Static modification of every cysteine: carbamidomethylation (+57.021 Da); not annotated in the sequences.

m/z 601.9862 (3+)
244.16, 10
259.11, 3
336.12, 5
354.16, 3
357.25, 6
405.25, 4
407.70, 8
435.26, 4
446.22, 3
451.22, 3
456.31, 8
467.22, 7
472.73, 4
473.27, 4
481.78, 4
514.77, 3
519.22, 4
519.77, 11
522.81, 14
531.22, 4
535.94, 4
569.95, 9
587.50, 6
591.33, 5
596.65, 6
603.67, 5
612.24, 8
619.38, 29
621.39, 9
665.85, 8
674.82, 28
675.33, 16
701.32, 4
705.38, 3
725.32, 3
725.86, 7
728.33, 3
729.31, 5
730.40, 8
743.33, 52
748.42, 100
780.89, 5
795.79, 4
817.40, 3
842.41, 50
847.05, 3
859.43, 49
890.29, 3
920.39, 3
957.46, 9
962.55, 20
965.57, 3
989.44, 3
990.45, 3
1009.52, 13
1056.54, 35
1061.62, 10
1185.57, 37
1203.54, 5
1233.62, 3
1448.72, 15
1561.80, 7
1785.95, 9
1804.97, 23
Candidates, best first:
1. IEHSFEVK[+86.0368]EYVLPK [90%]
Modifications: hydroxyisobutyrylation on K8
Formula: C85H130N18O25
Precursor mass error: -4.8 ppm
Cleavages seen: 9 of 13
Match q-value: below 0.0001
Residues whose order the peaks leave open: I1-E2, H3-S4, F5-E6, P13-K14
Marked peaks: 748.42 y6+; 743.33 b6+; 842.41 b7+; 1185.57 b9+; 1056.54 b8+; 619.38 y5+; 674.82 b10++; 962.55 y7+; 522.81 y8-NH3++; 519.77 b8-H2O++; 1061.62 y8+; 244.16 y2+; 730.40 y6-H2O+; 456.31 y4+; 467.22 b4+; 1561.80 y12+; 357.25 y3+; 780.89 b12++; 473.27 y7-NH3++; 481.78 y7++; 725.32 b6-H2O+

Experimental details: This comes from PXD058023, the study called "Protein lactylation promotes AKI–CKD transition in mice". Derived from Mus musculus. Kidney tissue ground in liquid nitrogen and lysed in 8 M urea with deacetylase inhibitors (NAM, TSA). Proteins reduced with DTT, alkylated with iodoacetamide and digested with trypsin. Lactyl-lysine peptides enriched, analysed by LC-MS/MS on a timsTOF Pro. Experimental condition: material: kidney. Peptides were generated by digestion with trypsin. The instrument used was timsTOF Pro. Fragment peaks have been charge-reduced to 1+ wherever their charge could be determined.